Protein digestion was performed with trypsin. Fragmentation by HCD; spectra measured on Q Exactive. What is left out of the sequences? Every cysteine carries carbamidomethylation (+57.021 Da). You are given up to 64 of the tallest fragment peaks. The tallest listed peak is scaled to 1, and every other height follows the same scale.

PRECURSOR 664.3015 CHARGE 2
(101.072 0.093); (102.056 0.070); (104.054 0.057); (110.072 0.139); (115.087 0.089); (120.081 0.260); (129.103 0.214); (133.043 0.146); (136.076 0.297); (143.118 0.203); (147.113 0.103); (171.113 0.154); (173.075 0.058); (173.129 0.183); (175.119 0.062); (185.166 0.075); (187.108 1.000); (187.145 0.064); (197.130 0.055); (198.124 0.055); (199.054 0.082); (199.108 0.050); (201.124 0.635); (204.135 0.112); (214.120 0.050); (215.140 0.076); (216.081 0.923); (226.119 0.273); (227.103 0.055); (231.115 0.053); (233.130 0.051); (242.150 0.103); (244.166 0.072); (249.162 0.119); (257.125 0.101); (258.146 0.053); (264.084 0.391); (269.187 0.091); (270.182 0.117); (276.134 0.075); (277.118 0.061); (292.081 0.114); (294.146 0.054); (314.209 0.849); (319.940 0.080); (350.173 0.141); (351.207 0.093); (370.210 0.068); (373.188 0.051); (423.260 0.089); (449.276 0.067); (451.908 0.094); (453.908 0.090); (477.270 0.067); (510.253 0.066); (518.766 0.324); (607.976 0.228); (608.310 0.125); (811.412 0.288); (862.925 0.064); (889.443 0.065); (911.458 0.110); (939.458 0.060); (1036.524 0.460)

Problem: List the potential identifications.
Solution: CMPQFGNAAFGK [very strong]

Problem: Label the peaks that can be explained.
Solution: Q immonium at 101.072; M immonium at 104.054; F immonium at 120.081; y1-H2O at 129.103; a1 at 133.043; y1 at 147.113; y2-NH3 at 187.108; y2 at 204.135; internal NAA at 257.125; a2 at 264.084; internal AFG at 276.134; b2 at 292.081; y3 at 351.207; internal PQF at 373.188; y10-NH3^2 at 510.253; y10^2 at 518.766; y8 at 811.412; y10 at 1036.524